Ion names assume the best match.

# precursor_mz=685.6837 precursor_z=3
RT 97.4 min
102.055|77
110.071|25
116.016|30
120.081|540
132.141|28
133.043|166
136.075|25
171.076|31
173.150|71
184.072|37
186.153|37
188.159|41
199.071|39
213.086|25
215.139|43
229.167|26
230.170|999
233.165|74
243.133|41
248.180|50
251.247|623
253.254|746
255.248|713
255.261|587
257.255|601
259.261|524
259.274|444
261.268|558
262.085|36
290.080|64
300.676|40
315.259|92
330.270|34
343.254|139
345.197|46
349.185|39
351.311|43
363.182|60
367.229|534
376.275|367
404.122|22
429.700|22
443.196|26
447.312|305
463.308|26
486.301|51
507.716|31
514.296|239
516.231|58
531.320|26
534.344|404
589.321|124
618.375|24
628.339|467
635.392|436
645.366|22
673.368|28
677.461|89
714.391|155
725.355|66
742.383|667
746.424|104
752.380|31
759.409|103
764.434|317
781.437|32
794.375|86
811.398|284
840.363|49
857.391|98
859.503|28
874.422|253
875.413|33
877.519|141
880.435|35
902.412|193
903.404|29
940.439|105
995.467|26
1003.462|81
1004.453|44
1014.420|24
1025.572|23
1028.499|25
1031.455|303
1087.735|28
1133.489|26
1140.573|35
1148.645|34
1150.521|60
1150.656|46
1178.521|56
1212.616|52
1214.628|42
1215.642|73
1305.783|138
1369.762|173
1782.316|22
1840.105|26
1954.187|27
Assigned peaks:
376.275: y1
447.312: y2
534.344: y3
635.392: y4
764.434: y5
877.519: y6
367.229: b1
514.296: b2
628.339: b3
742.383: b4
902.412: b5
1031.455: b6
516.231: b6^2+
1178.521: b7
746.424: y5-H2O
859.503: y6-H2O
725.355: b4-NH3
363.182: b4-NH3^2+
443.196: b5-NH3^2+
1014.420: b6-NH3
507.716: b6-NH3^2+
486.301: a2
714.391: a4
874.422: a5
1003.462: a6
1150.521: a7
404.122: int. NC[Carbamidomethyl]E
102.055: Imm-E
110.071: Imm-H
120.081: Imm-F
133.043: Imm-C(cam)
230.170: intact tag
Interpretation: [TMT6plex]-HFNNC[Carbamidomethyl]EFLETSAK[TMT6plex], probability 99%
PTMs: a TMT 6/10/11-plex tag on the N-terminus, carbamidomethylation on C5 and a TMT 6/10/11-plex tag on K13
Theoretical neutral mass: 2054.0297 Da
Precursor mass error: -0.2 ppm
Matched intensity: 48%
Bonds covered: 12 of 12
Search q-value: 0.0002
Protein match: small monomeric GTPase (MGAL_10B039027, A0A8B6HJD2)
Position in protein: 152-164
Organism: Mytilus galloprovincialis

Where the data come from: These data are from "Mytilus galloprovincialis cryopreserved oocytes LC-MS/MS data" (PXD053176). The sample was sourced from Mytilus galloprovincialis. Recorded for this sample: material: oocytes; multiplexed conditions: seawater control, DMSO 1.5 M, ethylene glycol 1.5 M, each cryoprotectant with flash freezing or monitored slow freezing; fraction: 5. Enzyme: trypsin. Acquired on LTQ Orbitrap Elite.